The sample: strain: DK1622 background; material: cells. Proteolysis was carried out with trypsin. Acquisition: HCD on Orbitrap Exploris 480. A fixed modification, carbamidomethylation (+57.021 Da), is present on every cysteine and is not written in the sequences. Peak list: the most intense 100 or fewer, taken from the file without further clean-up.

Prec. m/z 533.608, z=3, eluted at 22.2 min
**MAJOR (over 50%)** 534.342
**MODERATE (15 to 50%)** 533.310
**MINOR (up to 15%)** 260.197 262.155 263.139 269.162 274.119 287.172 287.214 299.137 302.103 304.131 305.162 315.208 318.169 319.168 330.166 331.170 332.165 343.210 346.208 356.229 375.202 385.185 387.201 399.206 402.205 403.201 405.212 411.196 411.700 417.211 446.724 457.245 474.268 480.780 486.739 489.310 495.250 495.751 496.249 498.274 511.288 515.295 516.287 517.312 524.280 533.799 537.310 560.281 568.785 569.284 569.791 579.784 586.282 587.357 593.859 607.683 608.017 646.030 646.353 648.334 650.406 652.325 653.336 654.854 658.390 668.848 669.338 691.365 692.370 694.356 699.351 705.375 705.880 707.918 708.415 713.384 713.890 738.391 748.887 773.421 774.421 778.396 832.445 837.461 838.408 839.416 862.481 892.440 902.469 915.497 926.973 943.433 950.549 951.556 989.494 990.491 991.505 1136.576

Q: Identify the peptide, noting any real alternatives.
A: YVSLFPNSPHNPAR
Chance of being right: 0.99

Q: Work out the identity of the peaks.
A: 495.25 [y9²⁺], 989.49 [y9], 568.79 [y10²⁺], 495.75 [y9²⁺+i], 691.37 [y6], 569.28 [y10²⁺+i], 990.49 [y9+i], 263.14 [b2], 343.21 [y3], 332.17 [b3-H2O], 496.25 [y9²⁺+2i], 892.44 [y8], 778.40 [y7], 668.85 [y12²⁺], 299.14 [internal-PNS], 486.74 [y9-NH3²⁺], 692.37 [y6+i], 569.79 [y10²⁺+2i], 446.72 [y8²⁺]

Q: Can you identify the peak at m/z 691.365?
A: The peak at m/z 691.365 belongs to y6, i.e. the last 6 residues (PHNPAR), charge 1+.